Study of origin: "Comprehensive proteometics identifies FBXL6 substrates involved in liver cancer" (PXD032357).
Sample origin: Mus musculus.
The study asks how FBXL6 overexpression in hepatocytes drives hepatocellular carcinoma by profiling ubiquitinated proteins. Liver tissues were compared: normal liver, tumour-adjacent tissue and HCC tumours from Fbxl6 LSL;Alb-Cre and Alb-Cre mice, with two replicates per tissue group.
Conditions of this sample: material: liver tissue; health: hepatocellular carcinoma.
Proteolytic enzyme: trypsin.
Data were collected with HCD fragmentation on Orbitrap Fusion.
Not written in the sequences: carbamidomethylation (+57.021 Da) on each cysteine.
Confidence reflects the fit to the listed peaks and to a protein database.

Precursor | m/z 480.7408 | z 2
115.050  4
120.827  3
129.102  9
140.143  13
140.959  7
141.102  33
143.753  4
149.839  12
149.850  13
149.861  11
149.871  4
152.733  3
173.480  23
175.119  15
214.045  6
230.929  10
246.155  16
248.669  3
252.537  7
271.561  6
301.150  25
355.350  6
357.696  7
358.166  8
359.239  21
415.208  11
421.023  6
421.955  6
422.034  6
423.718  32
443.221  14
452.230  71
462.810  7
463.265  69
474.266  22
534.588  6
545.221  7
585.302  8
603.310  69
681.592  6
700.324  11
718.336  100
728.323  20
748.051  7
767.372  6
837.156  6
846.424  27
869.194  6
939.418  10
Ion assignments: 175.119 is y1 +R, 246.155 is y2 +A, 359.239 is y3 +I, 474.266 is y4 +D, 603.310 is y5 +E, 718.336 is y6 +D, 585.302 is y5-H2O, 700.324 is y6-H2O
Possible identities: {"K[+114.0429]DEDIAR": 0.99}
Calculated mass: 959.4672 Da
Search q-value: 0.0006
Protein: Coiled-coil domain-containing protein 50 (Ccdc50, Q810U5)
Protein positions: 108-114
Order not shown by the fragments: none